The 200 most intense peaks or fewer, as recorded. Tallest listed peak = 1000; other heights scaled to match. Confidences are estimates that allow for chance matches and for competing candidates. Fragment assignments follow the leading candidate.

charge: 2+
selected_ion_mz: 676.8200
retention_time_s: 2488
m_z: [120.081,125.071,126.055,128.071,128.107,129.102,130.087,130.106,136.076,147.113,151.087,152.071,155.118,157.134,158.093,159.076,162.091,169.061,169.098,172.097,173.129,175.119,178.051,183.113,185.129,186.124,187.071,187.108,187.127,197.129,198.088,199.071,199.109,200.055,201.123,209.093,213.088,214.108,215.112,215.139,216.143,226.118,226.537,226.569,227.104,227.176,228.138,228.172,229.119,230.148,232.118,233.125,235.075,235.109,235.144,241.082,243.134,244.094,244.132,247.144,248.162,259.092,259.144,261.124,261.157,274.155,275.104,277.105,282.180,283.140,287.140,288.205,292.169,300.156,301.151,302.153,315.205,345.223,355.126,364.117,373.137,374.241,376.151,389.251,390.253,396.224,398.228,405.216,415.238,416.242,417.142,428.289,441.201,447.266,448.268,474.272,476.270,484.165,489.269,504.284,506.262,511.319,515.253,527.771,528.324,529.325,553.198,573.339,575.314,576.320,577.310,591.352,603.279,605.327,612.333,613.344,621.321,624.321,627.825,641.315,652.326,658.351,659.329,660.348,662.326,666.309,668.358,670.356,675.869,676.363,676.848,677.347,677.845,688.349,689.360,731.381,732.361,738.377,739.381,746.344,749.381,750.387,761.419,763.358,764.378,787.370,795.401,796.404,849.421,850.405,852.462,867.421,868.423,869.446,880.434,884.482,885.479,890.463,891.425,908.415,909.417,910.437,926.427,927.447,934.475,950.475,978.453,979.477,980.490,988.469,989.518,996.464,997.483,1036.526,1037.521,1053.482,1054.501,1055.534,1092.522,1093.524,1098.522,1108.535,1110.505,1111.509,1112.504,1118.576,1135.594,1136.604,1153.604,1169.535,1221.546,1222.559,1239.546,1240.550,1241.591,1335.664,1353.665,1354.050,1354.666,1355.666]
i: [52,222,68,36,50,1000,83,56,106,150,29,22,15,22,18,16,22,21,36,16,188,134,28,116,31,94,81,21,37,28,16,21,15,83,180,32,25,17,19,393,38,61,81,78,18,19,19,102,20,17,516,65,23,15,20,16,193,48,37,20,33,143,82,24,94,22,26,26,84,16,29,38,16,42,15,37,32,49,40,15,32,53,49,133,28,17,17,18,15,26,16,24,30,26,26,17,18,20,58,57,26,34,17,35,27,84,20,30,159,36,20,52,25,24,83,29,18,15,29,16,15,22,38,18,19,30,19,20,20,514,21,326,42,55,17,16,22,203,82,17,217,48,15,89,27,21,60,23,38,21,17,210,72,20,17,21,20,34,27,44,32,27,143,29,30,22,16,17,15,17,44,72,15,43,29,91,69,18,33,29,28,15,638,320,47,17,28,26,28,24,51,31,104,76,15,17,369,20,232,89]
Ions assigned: {"136.08": "imm(Y)", "158.09": "y(1)-NH3", "175.12": "y(1)", "215.14": "a(2)", "216.14": "a(2) M+1", "243.13": "b(2)", "244.09": "internal EGG", "288.21": "y(2)", "300.16": "b(3)", "373.14": "internal EGGE", "389.25": "y(3)", "390.25": "y(3) M+1", "575.31": "y(5)", "576.32": "y(5) M+1", "738.38": "y(6)", "739.38": "y(6) M+1", "867.42": "y(7)", "868.42": "y(7) M+1", "978.45": "y(8)-H2O", "996.46": "y(8)", "1053.48": "y(9)", "1110.51": "y(10)", "1111.51": "y(10) M+1", "1112.50": "y(10) M+2", "1221.55": "y(11)-H2O", "1222.56": "y(11)-H2O M+1", "1239.55": "y(11)", "1240.55": "y(11) M+1"}
Rank 1: LEGGEEYADTIR
Posterior probability: 0.99
Modified residues: none | Theoretical neutral mass: 1351.6256 Da | Share of listed intensity explained: 27% | Bond coverage: 10 of 11 | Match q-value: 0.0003 | Protein: 3-methyl-2-oxobutanoate hydroxymethyltransferase (panB, H9UEL1) | Location: 113-124 | Species: Fervidobacterium pennivorans | Observed mass: 1351.625 Da | Residues whose order the peaks leave open: A8-D9

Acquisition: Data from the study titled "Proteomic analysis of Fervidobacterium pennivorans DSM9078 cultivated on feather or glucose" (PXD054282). Species: Fervidobacterium pennivorans DSM 9078. Sample conditions: strain: DSM 9078; genome: CP003260. Peptides were produced with trypsin as the protease. Data acquired on Orbitrap Exploris 480.